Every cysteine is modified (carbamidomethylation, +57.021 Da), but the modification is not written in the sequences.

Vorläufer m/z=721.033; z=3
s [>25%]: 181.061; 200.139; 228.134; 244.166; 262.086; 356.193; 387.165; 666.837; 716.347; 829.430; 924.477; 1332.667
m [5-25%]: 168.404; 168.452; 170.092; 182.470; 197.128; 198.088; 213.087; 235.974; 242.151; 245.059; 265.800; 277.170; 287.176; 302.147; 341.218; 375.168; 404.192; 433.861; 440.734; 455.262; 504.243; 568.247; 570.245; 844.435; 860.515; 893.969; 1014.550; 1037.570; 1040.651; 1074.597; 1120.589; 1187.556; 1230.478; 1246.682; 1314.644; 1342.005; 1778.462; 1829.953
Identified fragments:
716.347 → y6
1120.589 → y9
893.969 → y15 2+
262.086 → b2
375.168 → b3
829.430 → b7
1332.667 → b11
666.837 → b11 2+
198.088 → b2-CH4SO
245.059 → b2-NH3
1187.556 → b10-NH3
1314.644 → b11-H2O
341.218 → int INL
356.193 → int NLQ
455.262 → int NLQV
504.243 → int PDYK
570.245 → int PEDLD
Rank 1: NM[+15.9949]INLQVPDYKLPEDLDK
Confidence: 90%
Mods: oxidation on M2 | Formula: C95H153N23O32S | Calculated monoisotopic mass: 2160.0773 Da | Matched intensity: 48% | Bonds covered: 6 of 17

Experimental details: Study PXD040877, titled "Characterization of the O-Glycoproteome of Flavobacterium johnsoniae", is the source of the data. Organism(s): Flavobacterium johnsoniae UW101. Sample conditions: strain: UW101; extract: SDS-PAGE gel bands, trypsin digest. The proteins were cleaved with trypsin. Which instrument? Orbitrap Fusion Lumos.